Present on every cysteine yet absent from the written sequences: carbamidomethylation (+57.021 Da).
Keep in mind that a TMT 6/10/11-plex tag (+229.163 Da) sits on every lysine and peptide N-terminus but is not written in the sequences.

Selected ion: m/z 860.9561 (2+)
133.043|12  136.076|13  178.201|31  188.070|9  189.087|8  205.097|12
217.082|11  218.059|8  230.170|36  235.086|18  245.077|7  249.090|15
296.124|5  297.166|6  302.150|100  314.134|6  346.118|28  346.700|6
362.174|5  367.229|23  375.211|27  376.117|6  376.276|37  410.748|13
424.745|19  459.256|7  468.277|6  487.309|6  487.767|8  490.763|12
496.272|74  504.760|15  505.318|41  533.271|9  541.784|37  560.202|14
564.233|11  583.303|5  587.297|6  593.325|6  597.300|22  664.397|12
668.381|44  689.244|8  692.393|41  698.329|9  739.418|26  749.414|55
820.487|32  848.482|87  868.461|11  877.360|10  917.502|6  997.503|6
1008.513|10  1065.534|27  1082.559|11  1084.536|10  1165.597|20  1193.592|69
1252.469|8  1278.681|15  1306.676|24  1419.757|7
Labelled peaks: {"205.097": "y1", "302.150": "y2", "367.229": "b1", "496.272": "b2", "593.325": "b3", "692.393": "b4", "749.414": "b5", "848.482": "b6", "424.745": "b6^2+", "1008.513": "b7", "504.760": "b7^2+", "1065.534": "b8", "533.271": "b8^2+", "1193.592": "b9", "597.300": "b9^2+", "1306.676": "b10", "1419.757": "b11", "468.277": "a2", "664.397": "a4", "820.487": "a6", "1165.597": "a9", "1278.681": "a10", "218.059": "int CG", "346.118": "int CGQ", "133.043": "immonium C(cam)", "230.170": "cleaved tag"}
Candidate: HEPVGVCGQIIPW
Estimated confidence: confident
Molecular formula: C76[13C]4H122N19[15N]O20S
Theoretical neutral mass: 1719.8970 Da
Matched intensity: 60%
Backbone bonds with an ion: 12 of 12

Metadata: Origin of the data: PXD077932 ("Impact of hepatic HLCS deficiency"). Source species: Mus musculus. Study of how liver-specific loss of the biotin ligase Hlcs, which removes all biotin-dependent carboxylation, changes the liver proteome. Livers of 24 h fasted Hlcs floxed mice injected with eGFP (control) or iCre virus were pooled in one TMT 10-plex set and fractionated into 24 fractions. Sample conditions: run type: fraction series; material: liver; genotype: Hlcs floxed; time: 24 h fasted; tmt mix: eGFP-injected control and iCre-injected Hlcs liver knockout; fraction: 1. The digest was prepared with trypsin. Fragmentation was carried out by HCD, with Orbitrap Fusion Lumos as the instrument.